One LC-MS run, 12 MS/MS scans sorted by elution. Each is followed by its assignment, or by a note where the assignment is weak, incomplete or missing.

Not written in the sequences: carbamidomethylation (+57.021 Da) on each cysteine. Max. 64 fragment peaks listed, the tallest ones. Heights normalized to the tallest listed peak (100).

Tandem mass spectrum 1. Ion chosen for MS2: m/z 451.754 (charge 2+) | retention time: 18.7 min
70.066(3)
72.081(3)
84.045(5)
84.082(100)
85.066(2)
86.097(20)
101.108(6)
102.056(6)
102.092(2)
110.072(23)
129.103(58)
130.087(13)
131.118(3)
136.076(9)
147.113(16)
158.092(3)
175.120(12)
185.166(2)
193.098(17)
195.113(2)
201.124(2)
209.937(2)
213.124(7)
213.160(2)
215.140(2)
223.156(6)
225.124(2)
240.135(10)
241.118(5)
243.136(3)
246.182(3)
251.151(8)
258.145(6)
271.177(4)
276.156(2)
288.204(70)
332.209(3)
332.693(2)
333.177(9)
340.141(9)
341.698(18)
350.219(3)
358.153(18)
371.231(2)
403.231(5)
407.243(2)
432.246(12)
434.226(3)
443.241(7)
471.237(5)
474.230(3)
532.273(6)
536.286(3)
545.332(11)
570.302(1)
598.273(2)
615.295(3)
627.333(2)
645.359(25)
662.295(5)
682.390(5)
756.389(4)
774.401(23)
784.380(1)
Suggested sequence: KELEDLR
Match confidence: almost certain, 99%
Order not fixed by the main ion series: none
Labelled peaks: Imm-E-H2O 84.045, Imm-K-NH3 84.082, Imm-L/I 86.097, a1 101.108, Imm-E 102.056, y1-NH3 158.092, y1 175.120, b2-H2O 240.135, b2-NH3 241.118, b2 258.145, y2-NH3 271.177, y2 288.204, b3 371.231, y3 403.231, precursor-NH3++ 443.241, y4 532.273, b5-NH3 598.273, b5 615.295, y5 645.359, y6-H2O 756.389, y6 774.401
Further peaks fit a co-eluting peptide: GYHLVGEK/2 at m/z 451.74, with y1 147.113, y2 276.156, y3 333.177, b3 358.153, y4 432.246, b4 471.237, y5 545.332, b5 570.302, y6 682.390

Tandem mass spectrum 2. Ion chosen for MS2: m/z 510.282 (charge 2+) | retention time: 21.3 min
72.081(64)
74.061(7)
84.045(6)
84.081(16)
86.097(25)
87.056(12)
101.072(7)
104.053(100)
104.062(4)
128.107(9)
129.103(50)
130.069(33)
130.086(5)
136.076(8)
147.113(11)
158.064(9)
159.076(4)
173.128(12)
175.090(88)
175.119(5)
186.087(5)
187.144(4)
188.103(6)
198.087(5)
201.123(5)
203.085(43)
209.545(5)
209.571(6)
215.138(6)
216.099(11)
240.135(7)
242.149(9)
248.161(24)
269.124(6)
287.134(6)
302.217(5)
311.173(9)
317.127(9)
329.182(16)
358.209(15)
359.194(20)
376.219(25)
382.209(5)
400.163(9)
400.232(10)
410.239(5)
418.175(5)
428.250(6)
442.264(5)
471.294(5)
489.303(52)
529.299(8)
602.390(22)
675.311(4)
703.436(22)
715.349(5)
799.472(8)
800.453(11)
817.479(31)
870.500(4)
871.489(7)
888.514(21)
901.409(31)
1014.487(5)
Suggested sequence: MANTIIQTK
Match confidence: almost certain, 99%
Order not fixed by the main ion series: none
Labelled peaks: Imm-T 74.061, Imm-Q-NH3 84.045, Imm-K-NH3 84.081, Imm-L/I 86.097, Imm-N 87.056, Imm-Q 101.072, Imm-M 104.053, y1-H2O 129.103, y1-NH3 130.086, y1 147.113, a2 175.090, internal AN 186.087, internal TI-CO 187.144, internal NT-CO 188.103, internal NT-H2O 198.087, b2 203.085, internal TI 215.138, internal NT 216.099, internal IQ 242.149, y2 248.161, internal ANT-H2O 269.124, internal ANT 287.134, internal NTI-H2O 311.173, b3 317.127, internal NTI 329.182, y3-H2O 358.209, y3-NH3 359.194, y3 376.219, b4-H2O 400.163, b4 418.175, internal NTII 442.264, y4-H2O 471.294, y4 489.303, y5 602.390, y6 703.436, y7-H2O 799.472, y7-NH3 800.453, y7 817.479, y8-H2O 870.500, y8-NH3 871.489, y8 888.514

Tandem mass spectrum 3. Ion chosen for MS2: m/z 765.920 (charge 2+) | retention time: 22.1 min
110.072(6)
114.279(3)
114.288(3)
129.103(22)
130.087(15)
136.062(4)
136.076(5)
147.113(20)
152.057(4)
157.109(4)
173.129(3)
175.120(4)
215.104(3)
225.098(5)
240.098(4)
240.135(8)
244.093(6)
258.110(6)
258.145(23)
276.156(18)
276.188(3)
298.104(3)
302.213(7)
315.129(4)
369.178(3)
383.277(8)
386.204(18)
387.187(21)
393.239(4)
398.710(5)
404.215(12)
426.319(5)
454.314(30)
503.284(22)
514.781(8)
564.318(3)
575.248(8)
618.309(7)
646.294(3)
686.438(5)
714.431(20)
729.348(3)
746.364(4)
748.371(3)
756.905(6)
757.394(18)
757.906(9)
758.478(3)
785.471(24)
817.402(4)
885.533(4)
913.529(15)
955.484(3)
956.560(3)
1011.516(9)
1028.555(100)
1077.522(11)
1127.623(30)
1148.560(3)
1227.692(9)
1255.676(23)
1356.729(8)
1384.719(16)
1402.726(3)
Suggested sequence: RILAPYAQDVQEK
Match confidence: almost certain, 99%
Order not fixed by the main ion series: R1-L3, P5-Y6
Labelled peaks: y1-H2O 129.103, y1-NH3 130.087, Imm-Y 136.076, y1 147.113, internal DV 215.104, internal QE-H2O 240.098, internal QD 244.093, internal QE 258.110, y2-H2O 258.145, y2 276.156, internal AQD 315.129, b3 383.277, y3-H2O 386.204, y3-NH3 387.187, b7++ 393.239, y3 404.215, a4 426.319, b4 454.314, y4 503.284, b9++ 514.781, b10++ 564.318, internal PYAQD 575.248, y5 618.309, a6 686.438, b6 714.431, y6-NH3 729.348, y6 746.364, b7 785.471, y7 817.402, a8 885.533, b8 913.529, b9 1028.555, y9 1077.522, b10 1127.623, y10 1148.560, a11 1227.692, b11 1255.676, y12-H2O 1356.729, b12 1384.719

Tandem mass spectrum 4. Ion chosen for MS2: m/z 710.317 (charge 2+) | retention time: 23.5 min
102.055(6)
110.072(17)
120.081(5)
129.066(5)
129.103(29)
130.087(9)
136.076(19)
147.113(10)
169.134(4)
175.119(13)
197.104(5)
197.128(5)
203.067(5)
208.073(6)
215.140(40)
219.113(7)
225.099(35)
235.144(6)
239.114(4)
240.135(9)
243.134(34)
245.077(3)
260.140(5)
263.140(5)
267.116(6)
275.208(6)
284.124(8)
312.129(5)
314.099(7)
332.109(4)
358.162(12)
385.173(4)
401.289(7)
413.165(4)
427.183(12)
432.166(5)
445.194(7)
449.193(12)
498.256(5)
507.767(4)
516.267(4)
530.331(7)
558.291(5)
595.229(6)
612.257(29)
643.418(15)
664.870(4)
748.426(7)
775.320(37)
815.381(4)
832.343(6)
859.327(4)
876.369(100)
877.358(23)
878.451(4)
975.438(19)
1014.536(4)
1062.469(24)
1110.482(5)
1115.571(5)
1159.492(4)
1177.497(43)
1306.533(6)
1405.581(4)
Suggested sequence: LEDSVTYYCNR
Match confidence: almost certain, 99%
Order not fixed by the main ion series: C9-N10
Labelled peaks: Imm-E 102.055, Imm-Y 136.076, y1 175.119, internal DS 203.067, a2 215.140, b2 243.134, internal ED 245.077, internal EDS-H2O 314.099, internal EDS 332.109, b3 358.162, b4-H2O 427.183, y3-NH3 432.166, b4 445.194, y3 449.193, y4-NH3 595.229, y4 612.257, y5 775.320, y6 876.369, y7 975.438, y8 1062.469, y9-H2O 1159.492, y9 1177.497, y10 1306.533

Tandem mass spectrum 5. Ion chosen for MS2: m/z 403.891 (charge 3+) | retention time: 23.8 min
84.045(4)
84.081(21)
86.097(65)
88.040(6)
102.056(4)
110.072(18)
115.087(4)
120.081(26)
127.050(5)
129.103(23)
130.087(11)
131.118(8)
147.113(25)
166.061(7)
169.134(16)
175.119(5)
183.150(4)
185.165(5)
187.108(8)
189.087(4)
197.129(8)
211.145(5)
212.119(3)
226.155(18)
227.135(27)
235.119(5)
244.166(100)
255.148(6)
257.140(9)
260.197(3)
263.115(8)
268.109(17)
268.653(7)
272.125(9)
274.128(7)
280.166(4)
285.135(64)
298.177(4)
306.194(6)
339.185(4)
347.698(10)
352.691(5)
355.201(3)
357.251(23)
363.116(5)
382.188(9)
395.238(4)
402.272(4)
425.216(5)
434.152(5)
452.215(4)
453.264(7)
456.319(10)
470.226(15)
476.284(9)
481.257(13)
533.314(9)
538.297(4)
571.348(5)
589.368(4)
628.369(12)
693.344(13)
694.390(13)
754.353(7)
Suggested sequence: FHPVTGDVLPK
Match confidence: almost certain, 99%
Order not fixed by the main ion series: F1-H2
Labelled peaks: Imm-K-NH3 84.081, Imm-L/I 86.097, Imm-D 88.040, Imm-H 110.072, Imm-F 120.081, y1-H2O 129.103, y1-NH3 130.087, y1 147.113, internal PV-CO 169.134, internal LP-CO 183.150, internal PV 197.129, internal LP 211.145, y2-H2O 226.155, internal HP 235.119, y2 244.166, a2 257.140, internal GDV 272.125, internal PVT-H2O 280.166, b2 285.135, internal PVT 298.177, internal PVTG 355.201, y3 357.251, b3 382.188, a4 453.264, y4 456.319, internal PVTGD 470.226, b4 481.257, y5 571.348, y6 628.369, b7 754.353

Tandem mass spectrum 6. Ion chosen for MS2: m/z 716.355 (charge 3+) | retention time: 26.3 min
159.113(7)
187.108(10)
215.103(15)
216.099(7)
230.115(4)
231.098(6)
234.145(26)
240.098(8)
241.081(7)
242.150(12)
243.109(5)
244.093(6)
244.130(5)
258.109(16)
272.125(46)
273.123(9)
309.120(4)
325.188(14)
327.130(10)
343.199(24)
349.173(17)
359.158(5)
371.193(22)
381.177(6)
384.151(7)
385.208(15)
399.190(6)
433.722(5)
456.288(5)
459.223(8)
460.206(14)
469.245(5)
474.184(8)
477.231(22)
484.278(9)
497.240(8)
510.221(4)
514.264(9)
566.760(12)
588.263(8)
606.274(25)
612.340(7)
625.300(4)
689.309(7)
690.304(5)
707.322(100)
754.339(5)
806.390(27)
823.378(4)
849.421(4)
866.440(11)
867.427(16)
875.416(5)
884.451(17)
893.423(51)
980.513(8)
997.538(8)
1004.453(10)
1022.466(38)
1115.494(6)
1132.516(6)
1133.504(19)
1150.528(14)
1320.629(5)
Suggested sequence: VDGVIQNTGIQESVTEQDSK
Match confidence: almost certain, 99%
Order not fixed by the main ion series: V1-D2, N7-T8, S19-K20
Labelled peaks: a2 187.108, b2 215.103, internal NT 216.099, y4-H2O++ 230.115, internal TE 231.098, y2 234.145, internal QE-H2O 240.098, internal IQ 242.150, internal QN 243.109, internal QD 244.093, a3 244.130, internal QE 258.109, b3 272.125, a4 343.199, y3 349.173, internal TEQ 359.158, b4 371.193, internal DGVI 385.208, y4-H2O 459.223, y4-NH3 460.206, internal TEQD 474.184, y4 477.231, b5 484.278, y10-H2O++ 566.760, y5-H2O 588.263, y5 606.274, b6 612.340, y6-H2O 689.309, y6 707.322, y7 806.390, b9-H2O 866.440, b9-NH3 867.427, y8-H2O 875.416, b9 884.451, y8 893.423, b10-NH3 980.513, b10 997.538, y9-H2O 1004.453, y9 1022.466, y10-H2O 1132.516, y10-NH3 1133.504, y10 1150.528, y12 1320.629

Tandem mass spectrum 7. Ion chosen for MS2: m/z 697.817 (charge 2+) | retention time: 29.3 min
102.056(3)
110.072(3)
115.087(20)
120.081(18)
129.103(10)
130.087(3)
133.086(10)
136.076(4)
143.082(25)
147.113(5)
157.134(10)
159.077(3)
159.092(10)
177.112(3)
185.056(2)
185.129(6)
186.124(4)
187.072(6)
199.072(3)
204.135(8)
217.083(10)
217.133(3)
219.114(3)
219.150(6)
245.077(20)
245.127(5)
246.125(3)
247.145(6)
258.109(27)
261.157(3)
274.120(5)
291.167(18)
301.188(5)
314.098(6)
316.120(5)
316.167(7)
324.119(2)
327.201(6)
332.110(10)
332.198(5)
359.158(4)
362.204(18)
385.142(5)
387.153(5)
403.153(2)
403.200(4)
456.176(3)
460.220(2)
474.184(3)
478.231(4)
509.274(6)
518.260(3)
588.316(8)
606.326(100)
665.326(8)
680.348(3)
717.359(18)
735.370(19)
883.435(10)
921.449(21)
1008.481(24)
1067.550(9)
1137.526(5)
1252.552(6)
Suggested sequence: AADESWEPFASGK
Match confidence: almost certain, 99%
Order not fixed by the main ion series: none
Labelled peaks: Imm-E 102.056, a2 115.087, Imm-F 120.081, y1-H2O 129.103, y1-NH3 130.087, b2 143.082, y1 147.113, internal AS 159.077, Imm-W 159.092, y2-H2O 186.124, internal AD 187.072, internal ES-H2O 199.072, y2 204.135, internal ES 217.083, internal PF-CO 217.133, internal FA 219.114, internal DE 245.077, internal PF 245.127, internal SW-CO 246.125, b3 258.109, internal SW 274.120, y3 291.167, internal DES-H2O 314.098, internal PFA 316.167, internal DES 332.110, a4 359.158, y4 362.204, b4 387.153, internal PFAS 403.200, b5-H2O 456.176, internal PFASG 460.220, b5 474.184, y5 509.274, y6-H2O 588.316, y6 606.326, y7-H2O 717.359, y7 735.370, y8 921.449, y9 1008.481, y10 1137.526, y11 1252.552

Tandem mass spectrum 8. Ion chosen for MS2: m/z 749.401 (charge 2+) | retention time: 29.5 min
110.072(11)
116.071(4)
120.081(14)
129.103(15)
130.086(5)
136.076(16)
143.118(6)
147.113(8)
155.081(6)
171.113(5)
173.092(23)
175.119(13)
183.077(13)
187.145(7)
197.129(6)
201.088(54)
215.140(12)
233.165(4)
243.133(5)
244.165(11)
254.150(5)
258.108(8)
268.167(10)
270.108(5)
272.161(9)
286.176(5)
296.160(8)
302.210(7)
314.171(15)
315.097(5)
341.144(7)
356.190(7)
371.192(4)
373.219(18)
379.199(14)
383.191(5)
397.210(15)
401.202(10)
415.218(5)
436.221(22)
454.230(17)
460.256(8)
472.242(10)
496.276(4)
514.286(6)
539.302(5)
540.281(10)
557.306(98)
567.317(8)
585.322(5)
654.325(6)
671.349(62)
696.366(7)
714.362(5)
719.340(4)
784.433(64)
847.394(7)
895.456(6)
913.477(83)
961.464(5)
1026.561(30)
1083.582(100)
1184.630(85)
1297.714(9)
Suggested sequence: EALTGLELNPSPTR
Match confidence: almost certain, 99%
Order not fixed by the main ion series: E1-A2, P12-T13
Labelled peaks: internal GL-CO 143.118, internal GL 171.113, a2 173.092, y1 175.119, b2-H2O 183.077, internal LT-CO 187.145, internal LT-H2O 197.129, b2 201.088, internal LT 215.140, internal LE 243.133, internal LTG-H2O 254.150, internal LTG 272.161, a3 286.176, b3-H2O 296.160, b3 314.171, y3-NH3 356.190, y3 373.219, internal PSPT 383.191, b4-H2O 397.210, internal TGLE 401.202, b4 415.218, b5-H2O 454.230, y4 460.256, b5 472.242, y5-NH3 540.281, y5 557.306, b6-H2O 567.317, b6 585.322, y6-NH3 654.325, y6 671.349, b7 714.362, y7 784.433, y8 913.477, y9 1026.561, y10 1083.582, y11 1184.630, y12 1297.714

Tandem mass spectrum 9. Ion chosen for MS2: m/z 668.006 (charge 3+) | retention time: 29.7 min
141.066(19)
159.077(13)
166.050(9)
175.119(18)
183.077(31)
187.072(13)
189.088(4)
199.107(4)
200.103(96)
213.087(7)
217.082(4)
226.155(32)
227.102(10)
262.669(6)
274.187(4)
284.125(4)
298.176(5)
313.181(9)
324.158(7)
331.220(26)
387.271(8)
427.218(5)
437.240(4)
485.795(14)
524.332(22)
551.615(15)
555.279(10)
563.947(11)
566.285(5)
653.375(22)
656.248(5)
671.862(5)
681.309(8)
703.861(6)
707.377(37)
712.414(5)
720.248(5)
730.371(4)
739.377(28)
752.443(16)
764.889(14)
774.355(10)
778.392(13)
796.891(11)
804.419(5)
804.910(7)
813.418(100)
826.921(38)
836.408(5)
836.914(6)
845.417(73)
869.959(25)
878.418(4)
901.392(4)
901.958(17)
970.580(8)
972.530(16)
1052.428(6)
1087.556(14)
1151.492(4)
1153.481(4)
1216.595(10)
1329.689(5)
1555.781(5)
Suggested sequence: AQLPDASSM[Oxidation]DLQGLIDRR
Match confidence: highly likely, 90%
Order not fixed by the main ion series: A1-Q2, S7-D10, L11-D16
Labelled peaks: y1 175.119, b2-NH3 183.077, b2 200.103, internal PDA 284.125, y2 331.220, y8++ 485.795, y15+++ 563.947, y12-CH4SO++ 671.862, y12++ 703.861, y13-CH4SO++ 707.377, y6-NH3 712.414, y13-H2O++ 730.371, y13++ 739.377, y14-CH4SO++ 764.889, y14++ 796.891, y15-CH4SO++ 813.418, y15-H2O++ 836.408, y15-H2O++ 13C 836.914, y15++ 845.417, y16-CH4SO++ 869.959, y16++ 901.958, y8 970.580

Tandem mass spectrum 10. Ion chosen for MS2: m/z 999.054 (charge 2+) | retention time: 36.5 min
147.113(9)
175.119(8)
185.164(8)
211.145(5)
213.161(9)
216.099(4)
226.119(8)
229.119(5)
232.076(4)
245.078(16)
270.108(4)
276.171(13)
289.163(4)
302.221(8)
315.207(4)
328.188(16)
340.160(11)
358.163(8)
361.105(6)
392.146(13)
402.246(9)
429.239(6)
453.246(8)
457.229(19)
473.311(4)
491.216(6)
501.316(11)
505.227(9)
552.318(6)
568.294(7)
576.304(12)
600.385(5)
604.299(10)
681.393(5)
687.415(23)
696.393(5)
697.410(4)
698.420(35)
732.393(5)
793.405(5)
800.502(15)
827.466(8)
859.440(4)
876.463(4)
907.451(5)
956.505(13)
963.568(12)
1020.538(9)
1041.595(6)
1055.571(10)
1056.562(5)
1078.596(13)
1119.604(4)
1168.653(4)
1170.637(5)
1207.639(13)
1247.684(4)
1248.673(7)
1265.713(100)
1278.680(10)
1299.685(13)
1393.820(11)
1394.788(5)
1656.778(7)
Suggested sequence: VLDEFKPLVEEPQNLVK
Match confidence: almost certain, 99%
Order not fixed by the main ion series: V1-L2, P12-Q13, N14-L15
Labelled peaks: y1 147.113, a2 185.164, internal PL 211.145, b2 213.161, internal PQ 226.119, internal LD 229.119, internal DE 245.078, internal FK 276.171, b3 328.188, internal PQN 340.160, internal LDE 358.163, internal DEF 392.146, internal PQNL 453.246, b4 457.229, y4 473.311, internal LDEF 505.227, internal PQNLV 552.318, internal PLVEE 568.294, a5 576.304, b5 604.299, y6-NH3 681.393, y12++ 697.410, y6 698.420, b6 732.393, y7 827.466, b15++ 876.463, y8 956.505, b9 1041.595, y9 1055.571, y10 1168.653, b10 1170.637, y11-H2O 1247.684, y11-NH3 1248.673, y11 1265.713, b11 1299.685, y12 1393.820

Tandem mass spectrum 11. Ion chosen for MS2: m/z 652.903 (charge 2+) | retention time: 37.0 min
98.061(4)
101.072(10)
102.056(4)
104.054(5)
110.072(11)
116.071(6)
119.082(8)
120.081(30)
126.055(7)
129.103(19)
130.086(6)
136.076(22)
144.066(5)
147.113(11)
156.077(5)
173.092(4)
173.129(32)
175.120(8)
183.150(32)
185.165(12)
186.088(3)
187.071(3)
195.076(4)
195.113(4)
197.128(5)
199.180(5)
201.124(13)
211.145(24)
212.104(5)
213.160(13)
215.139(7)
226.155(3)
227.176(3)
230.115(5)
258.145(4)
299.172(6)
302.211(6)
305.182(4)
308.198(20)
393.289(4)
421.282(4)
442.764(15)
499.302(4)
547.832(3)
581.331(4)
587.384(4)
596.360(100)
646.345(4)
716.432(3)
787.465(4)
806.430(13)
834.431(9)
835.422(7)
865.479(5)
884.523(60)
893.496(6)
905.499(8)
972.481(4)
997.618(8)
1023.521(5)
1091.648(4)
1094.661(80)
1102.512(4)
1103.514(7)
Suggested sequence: IPPLPAEVLLSR
Match confidence: almost certain, 99%
Order not fixed by the main ion series: V8-S11
Labelled peaks: Imm-E 102.056, internal LS-CO 173.129, y1 175.120, a2 183.150, internal VL-CO 185.165, internal PP 195.113, internal LL-CO 199.180, internal LS 201.124, b2 211.145, internal VL 213.160, internal LL 227.176, b3 308.198, a4 393.289, b4 421.282, y8++ 442.764, y9++ 499.302, y10++ 547.832, y5 587.384, y11++ 596.360, y6 716.432, y7 787.465, y8 884.523, y10 1094.661

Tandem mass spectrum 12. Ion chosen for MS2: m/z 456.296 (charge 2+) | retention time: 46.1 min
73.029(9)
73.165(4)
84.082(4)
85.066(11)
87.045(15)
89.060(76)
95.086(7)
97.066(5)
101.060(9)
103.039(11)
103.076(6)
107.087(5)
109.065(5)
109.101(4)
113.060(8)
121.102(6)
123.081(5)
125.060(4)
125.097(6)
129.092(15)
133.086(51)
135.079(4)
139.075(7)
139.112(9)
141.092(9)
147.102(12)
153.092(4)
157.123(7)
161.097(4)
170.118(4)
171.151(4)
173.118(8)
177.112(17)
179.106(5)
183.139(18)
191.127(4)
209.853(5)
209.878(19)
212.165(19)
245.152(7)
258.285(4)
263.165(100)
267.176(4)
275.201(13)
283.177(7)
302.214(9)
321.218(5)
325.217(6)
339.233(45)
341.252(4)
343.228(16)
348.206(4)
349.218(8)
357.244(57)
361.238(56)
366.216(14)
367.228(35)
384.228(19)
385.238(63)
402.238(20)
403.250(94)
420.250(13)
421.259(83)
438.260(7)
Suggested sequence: no reliable match

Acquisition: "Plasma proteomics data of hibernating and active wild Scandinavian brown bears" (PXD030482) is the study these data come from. The material is from Ursus arctos arctos. EDTA plasma denatured with deoxycholate, reduced, alkylated, 50K MWCO filtration, permeate trypsin digested, StageTip desalted; nanoLC (C18, 60 min gradient) Q Exactive HF, data-dependent top-20 HCD, positive mode. Sample conditions: material: blood plasma (EDTA); extract: 50K MWCO filter permeate. Digestion of the proteins employed trypsin. Instrument = Q Exactive HF; fragmentation = HCD.